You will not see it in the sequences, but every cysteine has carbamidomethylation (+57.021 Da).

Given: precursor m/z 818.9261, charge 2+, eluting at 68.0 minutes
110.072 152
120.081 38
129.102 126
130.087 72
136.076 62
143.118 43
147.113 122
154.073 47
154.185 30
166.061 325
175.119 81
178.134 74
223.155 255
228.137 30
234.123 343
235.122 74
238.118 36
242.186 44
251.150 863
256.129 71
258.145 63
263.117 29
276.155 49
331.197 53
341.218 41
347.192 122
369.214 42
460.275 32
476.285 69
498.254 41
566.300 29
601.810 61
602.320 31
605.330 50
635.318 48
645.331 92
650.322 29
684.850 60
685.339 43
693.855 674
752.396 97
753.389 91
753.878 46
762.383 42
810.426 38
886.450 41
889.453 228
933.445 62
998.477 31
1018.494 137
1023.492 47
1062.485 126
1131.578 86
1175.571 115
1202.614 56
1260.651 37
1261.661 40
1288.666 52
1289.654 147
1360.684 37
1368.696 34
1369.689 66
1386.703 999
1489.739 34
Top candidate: LHPSALEHFETSLR
Conf.: 99%
Not ruled out: -
Calculated monoisotopic mass: 1635.8369 Da
Share of listed intensity explained: 64%
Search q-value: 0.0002
Measured neutral mass: 1635.838 Da
Peaks accounted for:
110.072 → Imm-H
120.081 → Imm-F
175.119 → y1
223.155 → a2
238.118 → internal PSA-H2O
251.150 → b2
256.129 → internal PSA
369.214 → internal PSAL
476.285 → y4
498.254 → internal PSALE
566.300 → y9++
601.810 → y10++
605.330 → y5
635.318 → internal PSALEH
645.331 → y11++
684.850 → y12-H2O++
685.339 → y12-NH3++
693.855 → y12++
752.396 → y6
753.878 → y13-NH3++
762.383 → y13++
889.453 → y7
1018.494 → y8
1131.578 → y9
1202.614 → y10
1289.654 → y11
1368.696 → y12-H2O
1369.689 → y12-NH3
1386.703 → y12

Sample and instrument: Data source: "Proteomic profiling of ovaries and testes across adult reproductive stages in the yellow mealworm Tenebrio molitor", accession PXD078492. Sampled organism(s): Tenebrio molitor. Sample details: material: ovary; time: 1 days post-eclosion. Peptides were produced with trypsin as the protease. Instrument used: Q Exactive HF. Fragmentation used: HCD.